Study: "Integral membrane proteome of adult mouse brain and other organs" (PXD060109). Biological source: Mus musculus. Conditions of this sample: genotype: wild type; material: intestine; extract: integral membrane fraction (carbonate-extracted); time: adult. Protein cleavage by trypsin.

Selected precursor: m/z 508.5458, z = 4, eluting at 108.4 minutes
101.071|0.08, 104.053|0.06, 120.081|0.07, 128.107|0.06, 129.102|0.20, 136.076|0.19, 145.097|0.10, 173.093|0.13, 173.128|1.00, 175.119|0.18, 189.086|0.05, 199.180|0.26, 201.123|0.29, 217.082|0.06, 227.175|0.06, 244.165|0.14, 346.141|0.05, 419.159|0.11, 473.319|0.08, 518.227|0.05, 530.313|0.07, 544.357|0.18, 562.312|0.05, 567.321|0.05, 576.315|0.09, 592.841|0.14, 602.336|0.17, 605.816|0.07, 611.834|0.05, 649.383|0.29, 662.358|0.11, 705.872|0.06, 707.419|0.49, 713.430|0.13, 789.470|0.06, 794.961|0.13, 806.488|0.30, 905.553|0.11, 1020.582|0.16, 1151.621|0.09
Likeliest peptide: LLSEYKINVLVLEARDR (confidence 0.90)
Formula: C91H155N25O27
Theoretical neutral mass: 2030.1524 Da
Mass error: +0.8 ppm
Explained intensity: 27%
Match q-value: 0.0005
From protein: Amine oxidase [flavin-containing] A (Maoa, Q64133)
Location: 31-47
Residues whose order the peaks leave open: S3-E4, N8-D16
Peak assignments: {"imm Y": 136.076, "y1": 175.119, "a2": 199.180, "b2": 227.175, "y13 3+": 530.313, "y10 2+": 592.841, "y15 3+": 602.336, "y11 2+": 649.383, "y12 2+": 713.430, "y13 2+": 794.961}